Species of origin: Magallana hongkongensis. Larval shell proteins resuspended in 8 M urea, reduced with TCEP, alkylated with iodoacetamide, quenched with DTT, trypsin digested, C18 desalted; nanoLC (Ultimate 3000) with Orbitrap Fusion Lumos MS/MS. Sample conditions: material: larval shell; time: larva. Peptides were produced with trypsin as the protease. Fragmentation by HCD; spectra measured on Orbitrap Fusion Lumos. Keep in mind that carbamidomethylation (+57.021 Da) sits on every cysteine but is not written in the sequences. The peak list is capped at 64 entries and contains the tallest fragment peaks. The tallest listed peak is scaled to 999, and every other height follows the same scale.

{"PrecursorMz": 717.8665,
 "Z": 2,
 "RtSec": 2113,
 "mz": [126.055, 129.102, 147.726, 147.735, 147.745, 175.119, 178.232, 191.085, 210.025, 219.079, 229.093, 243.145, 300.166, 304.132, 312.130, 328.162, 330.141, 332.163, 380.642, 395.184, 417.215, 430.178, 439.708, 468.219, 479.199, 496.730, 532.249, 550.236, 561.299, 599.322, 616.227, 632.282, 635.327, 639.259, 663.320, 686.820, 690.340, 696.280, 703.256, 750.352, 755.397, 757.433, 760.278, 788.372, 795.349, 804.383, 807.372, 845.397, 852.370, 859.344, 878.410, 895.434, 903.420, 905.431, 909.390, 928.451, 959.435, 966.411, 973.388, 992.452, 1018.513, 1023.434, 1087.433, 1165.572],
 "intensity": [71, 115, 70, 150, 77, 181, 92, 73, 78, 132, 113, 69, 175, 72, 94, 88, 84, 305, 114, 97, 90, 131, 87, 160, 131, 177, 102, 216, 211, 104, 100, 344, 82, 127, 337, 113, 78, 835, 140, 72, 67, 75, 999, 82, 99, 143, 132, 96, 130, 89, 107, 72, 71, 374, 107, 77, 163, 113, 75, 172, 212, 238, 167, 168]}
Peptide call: IGVM[+15.9949]ITNEPTSTR
Probability: 90%
Modified residues: oxidation on M4
Chemical formula: C59H103N17O22S
Calculated monoisotopic mass: 1433.7184 Da
Share of listed intensity explained: 13%
Bonds covered: 6 of 12
Precursor neutral mass: 1433.718 Da
Residues whose order the peaks leave open: I1-M4, P9-T12
Fragment annotation:
mz,ion
175.119,y1
417.215,b4
561.299,y5
690.340,y6
804.383,y7
905.431,y8
1018.513,y9